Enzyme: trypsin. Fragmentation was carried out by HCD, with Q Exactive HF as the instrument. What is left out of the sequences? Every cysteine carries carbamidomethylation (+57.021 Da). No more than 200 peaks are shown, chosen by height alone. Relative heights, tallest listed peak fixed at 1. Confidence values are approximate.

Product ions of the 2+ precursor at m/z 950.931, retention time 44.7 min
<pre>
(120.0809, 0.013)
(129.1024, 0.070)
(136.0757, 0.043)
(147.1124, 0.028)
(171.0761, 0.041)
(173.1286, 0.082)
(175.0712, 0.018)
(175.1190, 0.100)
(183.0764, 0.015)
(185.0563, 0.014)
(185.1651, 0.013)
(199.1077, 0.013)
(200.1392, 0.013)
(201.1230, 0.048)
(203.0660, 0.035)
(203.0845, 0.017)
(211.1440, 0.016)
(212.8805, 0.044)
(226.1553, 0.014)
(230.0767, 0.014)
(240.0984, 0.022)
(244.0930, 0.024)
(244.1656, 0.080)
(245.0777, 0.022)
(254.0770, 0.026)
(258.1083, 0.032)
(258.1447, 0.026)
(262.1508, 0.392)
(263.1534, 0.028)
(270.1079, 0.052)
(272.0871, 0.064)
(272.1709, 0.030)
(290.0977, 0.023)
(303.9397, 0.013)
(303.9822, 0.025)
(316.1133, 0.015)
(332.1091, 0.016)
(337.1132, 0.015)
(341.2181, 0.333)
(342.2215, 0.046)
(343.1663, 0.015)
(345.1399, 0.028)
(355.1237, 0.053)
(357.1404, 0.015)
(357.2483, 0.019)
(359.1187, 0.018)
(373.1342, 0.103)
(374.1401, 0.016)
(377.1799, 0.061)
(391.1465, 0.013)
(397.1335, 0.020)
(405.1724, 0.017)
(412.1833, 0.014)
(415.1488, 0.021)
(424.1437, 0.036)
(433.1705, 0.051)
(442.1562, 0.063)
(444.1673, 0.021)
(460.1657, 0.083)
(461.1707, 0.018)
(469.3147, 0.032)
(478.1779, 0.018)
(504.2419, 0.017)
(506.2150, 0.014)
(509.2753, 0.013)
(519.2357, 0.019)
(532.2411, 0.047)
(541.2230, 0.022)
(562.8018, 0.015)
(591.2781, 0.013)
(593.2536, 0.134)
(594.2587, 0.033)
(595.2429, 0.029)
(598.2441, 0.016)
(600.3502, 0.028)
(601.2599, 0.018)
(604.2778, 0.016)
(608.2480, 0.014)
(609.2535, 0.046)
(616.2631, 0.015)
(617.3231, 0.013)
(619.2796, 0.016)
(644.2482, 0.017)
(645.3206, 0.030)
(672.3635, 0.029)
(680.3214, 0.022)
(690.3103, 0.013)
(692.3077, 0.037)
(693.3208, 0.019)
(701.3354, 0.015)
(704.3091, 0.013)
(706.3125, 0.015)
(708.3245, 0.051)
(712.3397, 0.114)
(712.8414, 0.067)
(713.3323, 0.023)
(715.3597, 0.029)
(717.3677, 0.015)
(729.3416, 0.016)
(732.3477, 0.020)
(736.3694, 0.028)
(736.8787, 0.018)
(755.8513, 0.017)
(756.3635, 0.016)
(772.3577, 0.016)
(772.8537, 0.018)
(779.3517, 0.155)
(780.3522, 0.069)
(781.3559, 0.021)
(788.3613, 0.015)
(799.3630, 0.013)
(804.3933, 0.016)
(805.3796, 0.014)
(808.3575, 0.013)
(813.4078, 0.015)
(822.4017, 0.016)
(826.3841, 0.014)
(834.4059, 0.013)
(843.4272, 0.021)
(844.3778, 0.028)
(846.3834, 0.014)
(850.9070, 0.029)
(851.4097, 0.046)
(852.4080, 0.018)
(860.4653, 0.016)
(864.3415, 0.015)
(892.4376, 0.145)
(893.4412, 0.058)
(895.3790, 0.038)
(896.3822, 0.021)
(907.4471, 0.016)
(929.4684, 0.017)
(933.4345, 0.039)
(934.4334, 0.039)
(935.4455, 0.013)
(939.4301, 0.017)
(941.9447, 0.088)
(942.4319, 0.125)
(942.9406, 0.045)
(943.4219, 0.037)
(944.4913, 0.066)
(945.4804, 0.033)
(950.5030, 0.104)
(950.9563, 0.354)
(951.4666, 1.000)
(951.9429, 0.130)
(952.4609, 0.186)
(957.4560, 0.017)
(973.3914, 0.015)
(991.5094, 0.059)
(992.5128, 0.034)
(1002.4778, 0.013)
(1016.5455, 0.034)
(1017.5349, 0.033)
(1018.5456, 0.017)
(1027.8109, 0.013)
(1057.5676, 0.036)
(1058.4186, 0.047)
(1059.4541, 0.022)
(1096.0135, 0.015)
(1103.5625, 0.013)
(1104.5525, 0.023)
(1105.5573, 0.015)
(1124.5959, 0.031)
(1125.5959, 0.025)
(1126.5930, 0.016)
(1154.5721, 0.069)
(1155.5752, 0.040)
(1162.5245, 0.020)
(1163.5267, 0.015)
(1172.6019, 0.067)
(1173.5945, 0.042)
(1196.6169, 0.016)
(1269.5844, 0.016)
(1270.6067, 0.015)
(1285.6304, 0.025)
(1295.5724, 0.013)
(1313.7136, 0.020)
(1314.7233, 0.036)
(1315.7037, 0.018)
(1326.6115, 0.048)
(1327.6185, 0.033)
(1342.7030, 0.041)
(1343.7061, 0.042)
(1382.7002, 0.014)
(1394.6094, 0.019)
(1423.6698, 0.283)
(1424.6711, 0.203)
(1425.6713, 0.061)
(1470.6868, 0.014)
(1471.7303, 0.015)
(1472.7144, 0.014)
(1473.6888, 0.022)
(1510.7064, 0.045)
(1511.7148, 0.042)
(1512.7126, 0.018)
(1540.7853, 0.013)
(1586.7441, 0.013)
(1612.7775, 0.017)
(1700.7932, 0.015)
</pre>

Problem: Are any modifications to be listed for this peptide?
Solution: Yes. Modification(s): deamidation on N16.

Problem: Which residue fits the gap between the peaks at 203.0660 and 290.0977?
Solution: Gap: 87.0317 | Match: serine (S) | Residue mass: 87.0320

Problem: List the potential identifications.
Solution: DSSTSPGDYVLSVSEN[Deamidated]SR
Reliability: very strong
Other candidates: none

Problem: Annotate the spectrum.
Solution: 136.0757: imm. Y, 173.1286: int LS-28, 175.0712: a2, 175.1190: y1, 185.0563: b2-18, 201.1230: int LS, 203.0660: b2, 245.0777: int EN[Deamidated], 262.1508: y2, 263.1534: y2 isotope, 270.1079: int PGD, 272.0871: b3-18, 290.0977: b3, 332.1091: int SEN[Deamidated], 357.1404: int SPGD, 373.1342: b4-18, 374.1401: b4-18 isotope, 377.1799: y3, 391.1465: b4, 433.1705: int PGDY, 460.1657: b5-18, 461.1707: b5-18 isotope, 478.1779: b5, 506.2150: y4, 532.2411: int PGDYV, 593.2536: y5, 594.2587: y5 isotope, 645.3206: int PGDYVL, 712.3397: y13^2, 712.8414: y13^2 isotope, 755.8513: y14^2, 779.3517: y7, 780.3522: y7 isotope, 781.3559: y7 2nd isotope, 892.4376: y8, 893.4412: y8 isotope, 991.5094: y9, 992.5128: y9 isotope, 1154.5721: y10, 1155.5752: y10 isotope, 1269.5844: y11, 1326.6115: y12, 1327.6185: y12 isotope, 1423.6698: y13, 1424.6711: y13 isotope, 1425.6713: y13 2nd isotope, 1510.7064: y14, 1511.7148: y14 isotope, 1512.7126: y14 2nd isotope

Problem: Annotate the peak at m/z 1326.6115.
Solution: The peak at m/z 1326.6115 is assigned to y12, which represents the last 12 residues (GDYVLSVSENSR), charge 1+.

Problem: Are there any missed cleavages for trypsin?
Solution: No missed sites.

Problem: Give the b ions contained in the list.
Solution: b2, b3, b4 and b5.